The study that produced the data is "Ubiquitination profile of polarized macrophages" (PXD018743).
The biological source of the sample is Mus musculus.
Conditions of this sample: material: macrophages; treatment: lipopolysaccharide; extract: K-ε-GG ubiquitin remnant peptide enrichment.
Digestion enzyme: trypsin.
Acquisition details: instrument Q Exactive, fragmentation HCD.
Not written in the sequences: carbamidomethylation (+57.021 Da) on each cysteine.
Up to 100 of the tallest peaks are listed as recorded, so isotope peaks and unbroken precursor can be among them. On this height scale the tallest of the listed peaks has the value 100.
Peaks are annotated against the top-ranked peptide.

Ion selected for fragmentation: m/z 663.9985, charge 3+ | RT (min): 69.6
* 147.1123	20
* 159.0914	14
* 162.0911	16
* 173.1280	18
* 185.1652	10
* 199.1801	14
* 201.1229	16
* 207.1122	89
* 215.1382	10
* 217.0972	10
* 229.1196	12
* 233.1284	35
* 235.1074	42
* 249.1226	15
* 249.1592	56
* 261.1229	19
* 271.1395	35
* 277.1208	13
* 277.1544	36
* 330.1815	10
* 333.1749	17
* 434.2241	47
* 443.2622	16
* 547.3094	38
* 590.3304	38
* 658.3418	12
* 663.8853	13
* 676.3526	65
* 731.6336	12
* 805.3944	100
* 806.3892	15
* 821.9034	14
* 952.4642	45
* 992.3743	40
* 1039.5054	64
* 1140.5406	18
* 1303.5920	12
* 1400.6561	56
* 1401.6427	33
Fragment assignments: 147.1123 is y1, 333.1749 is y3, 434.2241 is y4, 547.3094 is y5, 676.3526 is y6, 805.3944 is y7, 952.4642 is y8, 1039.5054 is y9, 1140.5406 is y10, 1303.5920 is y11, 1400.6561 is y12, 821.9034 is y13^2, 235.1074 is b2, 590.3304 is b4, 658.3418 is y6-H2O, 217.0972 is b2-H2O, 330.1815 is b3-H2O, 207.1122 is a2, 173.1280 is internal SL-CO, 201.1229 is internal SL, 215.1382 is internal LT, 233.1284 is internal PY-CO, 249.1226 is internal FE-CO, 261.1229 is internal PY, 277.1208 is internal FE, 443.2622 is internal SLK(gg)
Peptide matches: {"FSLK(gg)PYTSFEELTGEK": 0.99}
Mods: a diglycine remnant of ubiquitin on K4; Molecular formula: C91H136N20O30; Calculated mass: 1988.9731 Da; Share of listed intensity explained: 73%; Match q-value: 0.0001; Protein: Prostaglandin G/H synthase 2 (Ptgs2, Q05769); Location: 456-471